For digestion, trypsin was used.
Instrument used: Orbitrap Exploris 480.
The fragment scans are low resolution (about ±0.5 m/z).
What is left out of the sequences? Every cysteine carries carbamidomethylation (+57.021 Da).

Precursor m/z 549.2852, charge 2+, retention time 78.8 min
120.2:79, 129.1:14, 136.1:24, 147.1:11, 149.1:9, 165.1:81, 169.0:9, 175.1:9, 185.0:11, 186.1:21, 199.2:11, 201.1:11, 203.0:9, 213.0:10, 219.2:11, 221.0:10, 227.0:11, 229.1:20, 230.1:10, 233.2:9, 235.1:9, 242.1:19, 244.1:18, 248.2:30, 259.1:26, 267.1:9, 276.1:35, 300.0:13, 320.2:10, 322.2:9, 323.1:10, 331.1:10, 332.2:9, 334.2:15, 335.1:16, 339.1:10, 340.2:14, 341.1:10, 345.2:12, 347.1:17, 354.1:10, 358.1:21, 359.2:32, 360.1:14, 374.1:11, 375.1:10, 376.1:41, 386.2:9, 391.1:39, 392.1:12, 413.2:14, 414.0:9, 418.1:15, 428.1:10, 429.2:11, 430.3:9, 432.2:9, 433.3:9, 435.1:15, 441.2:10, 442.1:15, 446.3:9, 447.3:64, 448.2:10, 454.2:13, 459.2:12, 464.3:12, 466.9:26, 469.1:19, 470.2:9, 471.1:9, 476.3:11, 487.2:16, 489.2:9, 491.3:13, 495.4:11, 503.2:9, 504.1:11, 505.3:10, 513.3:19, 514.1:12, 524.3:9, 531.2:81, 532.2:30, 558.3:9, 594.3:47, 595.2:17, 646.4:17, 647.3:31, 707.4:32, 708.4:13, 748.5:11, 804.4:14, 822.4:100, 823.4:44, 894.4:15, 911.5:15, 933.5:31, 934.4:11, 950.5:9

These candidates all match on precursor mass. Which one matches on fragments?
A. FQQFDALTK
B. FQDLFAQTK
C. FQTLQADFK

Best fit: B
For the b and y ions, the match counts are 6 for A, 12 for B and 5 for C.

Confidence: 0.99
Peaks accounted for: 129.1 = y1-H2O+, 147.1 = y1+, 248.2 = y2+ or a2+, 259.1 = b2-NH3+, 276.1 = b2+, 359.2 = y3-NH3+, 374.1 = b3-NH3+, 376.1 = y3+, 391.1 = b3+, 392.1 = b3+ iso1, 429.2 = y4-H2O+, 447.3 = y4+, 448.2 = y4+ iso1, 487.2 = b4-NH3+, 594.3 = y5+, 595.2 = y5+ iso1, 707.4 = y6+, 708.4 = y6+ iso1, 804.4 = y7-H2O+, 822.4 = y7+, 823.4 = y7+ iso1, 933.5 = y8-NH3+ or b8-H2O+, 950.5 = y8+